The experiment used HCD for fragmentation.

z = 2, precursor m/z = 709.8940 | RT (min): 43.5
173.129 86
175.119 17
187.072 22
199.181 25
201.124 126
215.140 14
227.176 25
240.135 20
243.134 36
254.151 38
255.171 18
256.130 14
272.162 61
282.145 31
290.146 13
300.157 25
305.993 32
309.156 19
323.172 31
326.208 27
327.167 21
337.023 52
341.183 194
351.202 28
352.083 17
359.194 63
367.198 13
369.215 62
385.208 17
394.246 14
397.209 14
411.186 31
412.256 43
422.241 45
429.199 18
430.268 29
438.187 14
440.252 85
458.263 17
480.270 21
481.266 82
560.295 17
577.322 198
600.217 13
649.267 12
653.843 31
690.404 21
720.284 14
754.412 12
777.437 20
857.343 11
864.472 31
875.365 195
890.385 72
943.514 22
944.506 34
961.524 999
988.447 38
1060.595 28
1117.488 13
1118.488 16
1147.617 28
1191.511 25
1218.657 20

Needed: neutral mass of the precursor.
Mass (neutral) 1417.773 Da, computed as (m/z − 1.00728) × 2.

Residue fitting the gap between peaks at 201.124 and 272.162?
The gap is 71.038, which matches alanine (A), residue mass 71.037.

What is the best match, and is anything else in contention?
1. SLASVPSSLPPHAR	99%

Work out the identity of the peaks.
961.524 -> y9, 577.322 -> y5, 341.183 -> b4-H2O, 201.124 -> b2, 173.129 -> a2, 440.252 -> b5-H2O, 481.266 -> y9++, 359.194 -> b4, 272.162 -> b3, 254.151 -> b3-H2O, 944.506 -> y9-NH3, 864.472 -> y8, 430.268 -> a5, 1060.595 -> y10, 1147.617 -> y11, 943.514 -> y9-H2O, 480.270 -> y4, 690.404 -> y6, 777.437 -> y7, 1218.657 -> y12, 458.263 -> b5, 385.208 -> internal-PSSL, 175.119 -> y1, 560.295 -> y5-NH3

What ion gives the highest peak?
m/z 961.524 is assigned as y9, that is, the last 9 residues (PSSLPPHAR), charge 1+.

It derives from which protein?
Transforming growth factor beta activator LRRC33 (NRROS, Q86YC3), residues 47 to 60.

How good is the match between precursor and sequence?
The calculated m/z comes out at 709.8912, for an error of +4.0 ppm.